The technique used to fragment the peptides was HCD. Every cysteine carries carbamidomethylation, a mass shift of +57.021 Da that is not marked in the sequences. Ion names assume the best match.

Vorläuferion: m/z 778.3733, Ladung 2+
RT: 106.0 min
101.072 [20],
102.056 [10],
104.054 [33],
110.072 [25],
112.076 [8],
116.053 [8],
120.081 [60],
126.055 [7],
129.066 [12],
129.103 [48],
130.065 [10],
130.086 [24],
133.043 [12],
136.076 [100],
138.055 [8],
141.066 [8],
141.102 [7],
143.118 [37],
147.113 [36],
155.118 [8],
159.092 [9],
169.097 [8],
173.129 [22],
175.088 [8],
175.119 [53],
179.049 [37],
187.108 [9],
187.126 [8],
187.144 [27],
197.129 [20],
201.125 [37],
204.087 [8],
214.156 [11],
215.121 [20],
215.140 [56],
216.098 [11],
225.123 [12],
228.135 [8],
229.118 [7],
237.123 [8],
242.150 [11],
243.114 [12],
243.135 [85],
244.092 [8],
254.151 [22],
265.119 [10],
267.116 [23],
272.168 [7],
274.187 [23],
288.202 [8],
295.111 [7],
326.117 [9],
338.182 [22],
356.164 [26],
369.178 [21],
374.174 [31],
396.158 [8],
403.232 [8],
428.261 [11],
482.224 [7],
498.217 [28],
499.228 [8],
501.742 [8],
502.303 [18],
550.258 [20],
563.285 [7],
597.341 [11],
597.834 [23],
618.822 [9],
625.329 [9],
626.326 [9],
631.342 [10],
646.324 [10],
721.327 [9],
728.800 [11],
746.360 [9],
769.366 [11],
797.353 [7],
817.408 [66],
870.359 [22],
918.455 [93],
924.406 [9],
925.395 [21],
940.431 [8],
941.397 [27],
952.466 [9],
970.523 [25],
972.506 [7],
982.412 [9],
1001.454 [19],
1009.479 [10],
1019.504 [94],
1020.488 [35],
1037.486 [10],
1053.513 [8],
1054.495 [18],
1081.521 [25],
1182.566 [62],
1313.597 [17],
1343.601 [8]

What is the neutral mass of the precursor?
The calculation (m/z − 1.00728) × 2 returns 1554.732 Da.

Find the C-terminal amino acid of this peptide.
R, that is, arginine.

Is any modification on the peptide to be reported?
No, there is none to report.

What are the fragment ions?
m/z 175.119: y1 +R
m/z 274.187: y2 +V
m/z 403.232: y3 +E
m/z 502.303: y4 +V
m/z 631.342: y5 +E
m/z 817.408: y7 +GE
m/z 918.455: y8 +T
m/z 1019.504: y9 +T
m/z 1182.566: y10 +Y
m/z 1313.597: y11 +M
m/z 243.135: b2 +EL
m/z 374.174: b3 +M
m/z 925.395: b8
m/z 501.742: y9-NH3++
m/z 225.123: b2-H2O
m/z 356.164: b3-H2O
m/z 721.327: b6-H2O
m/z 102.056: a1
m/z 215.140: a2
m/z 769.366: p-H2O++
m/z 201.125: EV-CO internal
m/z 229.118: EV internal
m/z 237.123: YT-CO internal
m/z 265.119: YT internal
m/z 267.116: MY-CO internal
m/z 295.111: MY internal
m/z 396.158: MYT internal
m/z 104.054: imm(M)
m/z 136.076: imm(Y)

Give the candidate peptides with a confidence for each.
ELMYTTGEEVEVR
Confidence: near certain

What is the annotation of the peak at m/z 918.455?
The ion y8 gives the peak at m/z 918.455; it corresponds to the last 8 residues (TGEEVEVR), charge 1+.

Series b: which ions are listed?
b2, b3 and b8.

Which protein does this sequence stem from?
ATP-dependent RNA helicase SUPV3L1, mitochondrial (SUPV3L1, Q8IYB8), residues 331 to 343.